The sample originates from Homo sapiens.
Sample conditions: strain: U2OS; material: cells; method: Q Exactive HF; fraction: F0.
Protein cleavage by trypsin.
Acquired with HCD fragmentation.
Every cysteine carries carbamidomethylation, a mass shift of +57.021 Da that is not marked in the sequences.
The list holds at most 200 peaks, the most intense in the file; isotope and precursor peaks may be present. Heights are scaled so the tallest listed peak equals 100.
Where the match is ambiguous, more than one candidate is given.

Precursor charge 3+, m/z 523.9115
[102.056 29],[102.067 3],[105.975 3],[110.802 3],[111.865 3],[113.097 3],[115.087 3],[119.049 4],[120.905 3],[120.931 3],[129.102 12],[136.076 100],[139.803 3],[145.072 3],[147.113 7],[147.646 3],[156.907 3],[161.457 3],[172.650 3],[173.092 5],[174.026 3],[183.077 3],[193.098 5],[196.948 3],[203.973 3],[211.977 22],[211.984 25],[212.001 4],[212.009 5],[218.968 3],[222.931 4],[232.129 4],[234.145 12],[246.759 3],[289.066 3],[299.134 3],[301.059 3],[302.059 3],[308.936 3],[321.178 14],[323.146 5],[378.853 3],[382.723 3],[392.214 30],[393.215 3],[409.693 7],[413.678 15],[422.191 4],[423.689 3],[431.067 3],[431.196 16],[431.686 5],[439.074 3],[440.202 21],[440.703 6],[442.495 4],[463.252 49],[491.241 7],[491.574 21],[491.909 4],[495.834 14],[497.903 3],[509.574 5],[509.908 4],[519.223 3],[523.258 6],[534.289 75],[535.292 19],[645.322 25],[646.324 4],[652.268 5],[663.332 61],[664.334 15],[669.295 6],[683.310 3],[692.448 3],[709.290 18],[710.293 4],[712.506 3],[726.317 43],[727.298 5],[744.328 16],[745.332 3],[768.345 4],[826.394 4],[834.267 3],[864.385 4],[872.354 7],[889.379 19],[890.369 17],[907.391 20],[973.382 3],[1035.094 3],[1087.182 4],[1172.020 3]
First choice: (carb)-EKRDDGYEAAASSK 0.99
Mods: carbamylation on the N-terminus | Formula: C63H100N20O27 | Calculated monoisotopic mass: 1568.7067 Da | Mass error: +3.8 ppm | Matched intensity: 61% | From protein: U4/U6.U5 tri-snRNP-associated protein 1 (SART1, O43290) | Position in protein: 96-109 | Protein's organism: Homo sapiens
Fragment assignments: 102.056 is imm E | 129.102 is y1-H2O | 136.076 is imm Y | 147.113 is y1 | 232.129 is y5++ | 234.145 is y2 | 321.178 is y3 | 392.214 is y4 | 393.215 is y4 iso1 | 463.252 is y5 | 534.289 is y6 | 535.292 is y6 iso1 | 645.322 is y7-H2O | 646.324 is y7-H2O iso1 | 663.332 is y7 | 664.334 is y7 iso1 | 669.295 is b5-H2O | 726.317 is b6-H2O | 727.298 is b6-NH3 | 744.328 is b6 | 745.332 is b6 iso1 | 826.394 is y8 | 889.379 is b7-H2O | 890.369 is b7-NH3 | 907.391 is b7